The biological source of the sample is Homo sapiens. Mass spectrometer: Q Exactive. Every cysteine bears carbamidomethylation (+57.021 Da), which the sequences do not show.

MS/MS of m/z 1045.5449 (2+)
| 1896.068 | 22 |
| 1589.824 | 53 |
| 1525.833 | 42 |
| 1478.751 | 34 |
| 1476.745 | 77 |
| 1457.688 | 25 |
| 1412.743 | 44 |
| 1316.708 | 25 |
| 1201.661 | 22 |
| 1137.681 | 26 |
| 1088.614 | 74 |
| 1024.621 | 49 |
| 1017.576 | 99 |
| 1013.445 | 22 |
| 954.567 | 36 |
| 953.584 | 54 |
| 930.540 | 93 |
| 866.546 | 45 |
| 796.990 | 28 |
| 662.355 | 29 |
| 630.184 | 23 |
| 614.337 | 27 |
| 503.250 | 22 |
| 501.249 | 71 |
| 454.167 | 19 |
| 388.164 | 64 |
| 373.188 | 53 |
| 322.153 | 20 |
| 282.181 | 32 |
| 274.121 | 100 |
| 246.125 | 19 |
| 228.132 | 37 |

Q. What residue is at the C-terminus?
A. That is arginine (R).

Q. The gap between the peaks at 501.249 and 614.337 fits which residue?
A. The peaks are 113.088 apart, matching leucine or isoleucine (L/I) with residue mass 113.084.

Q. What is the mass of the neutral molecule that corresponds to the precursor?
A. By the relation M = (m/z − 1.00728) × 2, M is 2089.075 Da.

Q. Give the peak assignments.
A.
- 322.153: y2+ +M[+15.9949]R
- 930.540: y8+
- 1017.576: y9+ +S
- 1088.614: y10+ +A
- 1201.661: y11+ +L
- 1316.708: y12+ +D
- 1476.745: y13+ +C
- 1589.824: y14+ +L
- 274.121: b2+ +IC
- 373.188: b3+ +V
- 501.249: b4+ +Q
- 614.337: b5+ +L
- 866.546: y8-CH4SO+
- 953.584: y9-CH4SO+
- 1024.621: y10-CH4SO+
- 1137.681: y11-CH4SO+
- 1412.743: y13-CH4SO+
- 1525.833: y14-CH4SO+
- 246.125: a2+
- 228.132: VQ internal
- 388.164: CVQ internal

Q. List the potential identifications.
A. ICVQLCDLASPTALLIM[+15.9949]R
Confidence: 99%
Other contenders: none in contention

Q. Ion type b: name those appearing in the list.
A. b2, b3, b4 and b5.

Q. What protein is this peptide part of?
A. Protein virilizer homolog (VIRMA, Q69YN4), residues 1180 to 1197.